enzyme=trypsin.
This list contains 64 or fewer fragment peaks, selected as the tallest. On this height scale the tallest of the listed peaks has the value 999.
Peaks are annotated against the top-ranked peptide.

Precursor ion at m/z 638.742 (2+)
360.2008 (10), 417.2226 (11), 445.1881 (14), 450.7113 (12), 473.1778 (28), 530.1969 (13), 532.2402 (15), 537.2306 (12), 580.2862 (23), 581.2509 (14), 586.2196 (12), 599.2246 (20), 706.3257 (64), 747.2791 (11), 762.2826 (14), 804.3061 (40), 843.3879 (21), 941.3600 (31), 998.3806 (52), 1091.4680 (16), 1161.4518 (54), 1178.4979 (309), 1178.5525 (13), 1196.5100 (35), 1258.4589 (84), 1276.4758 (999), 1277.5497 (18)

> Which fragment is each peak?
y3+ = 360.2008, y4+ = 417.2226, y5+ = 580.2862, y6+ = 747.2791, y7+ = 804.3061, y8+ = 941.3600, y9+ = 998.3806, y10+ = 1161.4518, b4+ = 473.1778, b5+ = 530.1969, y7-H3PO4+ = 706.3257, y8-H3PO4+ = 843.3879, y9-H3PO4++ = 450.7113, y10-H3PO4++ = 532.2402, b6-H3PO4+ = 599.2246, b7-H3PO4+ = 762.2826, parent+ = 1276.4758

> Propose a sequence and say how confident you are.
- DYGHGS[+79.9663]YGGQR: very strong